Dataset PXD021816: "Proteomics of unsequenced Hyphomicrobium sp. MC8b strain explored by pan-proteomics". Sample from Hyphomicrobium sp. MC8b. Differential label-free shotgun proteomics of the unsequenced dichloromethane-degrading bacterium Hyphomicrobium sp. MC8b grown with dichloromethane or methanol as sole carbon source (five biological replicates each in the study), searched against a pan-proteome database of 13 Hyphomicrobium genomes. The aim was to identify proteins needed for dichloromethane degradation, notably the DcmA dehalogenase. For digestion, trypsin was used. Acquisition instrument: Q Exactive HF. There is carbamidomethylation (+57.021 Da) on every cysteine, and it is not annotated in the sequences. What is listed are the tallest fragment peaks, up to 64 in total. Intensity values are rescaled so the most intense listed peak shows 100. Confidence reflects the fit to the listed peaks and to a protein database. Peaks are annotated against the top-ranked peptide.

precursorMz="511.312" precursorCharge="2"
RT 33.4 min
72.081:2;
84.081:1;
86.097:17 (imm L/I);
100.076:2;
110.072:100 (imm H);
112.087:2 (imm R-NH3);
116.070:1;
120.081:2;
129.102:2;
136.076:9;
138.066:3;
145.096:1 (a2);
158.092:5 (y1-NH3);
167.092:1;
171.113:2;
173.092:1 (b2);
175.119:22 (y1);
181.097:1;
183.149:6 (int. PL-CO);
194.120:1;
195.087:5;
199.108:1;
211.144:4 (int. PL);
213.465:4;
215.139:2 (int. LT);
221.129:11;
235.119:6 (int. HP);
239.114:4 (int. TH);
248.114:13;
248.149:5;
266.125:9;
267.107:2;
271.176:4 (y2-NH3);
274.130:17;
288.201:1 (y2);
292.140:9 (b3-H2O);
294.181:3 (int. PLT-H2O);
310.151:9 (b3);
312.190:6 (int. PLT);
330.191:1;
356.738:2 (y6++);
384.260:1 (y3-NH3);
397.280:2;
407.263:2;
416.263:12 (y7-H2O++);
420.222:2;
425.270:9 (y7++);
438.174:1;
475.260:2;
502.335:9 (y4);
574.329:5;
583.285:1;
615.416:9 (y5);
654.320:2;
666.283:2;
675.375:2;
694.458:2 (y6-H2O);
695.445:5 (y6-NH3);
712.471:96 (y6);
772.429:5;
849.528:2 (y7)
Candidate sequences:
#1 ATHPLTLLR 0.99
Theoretical neutral mass: 1020.6080 Da | Backbone bonds with an ion: 6 of 8 | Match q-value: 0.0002 | Neutral mass: 1020.609 Da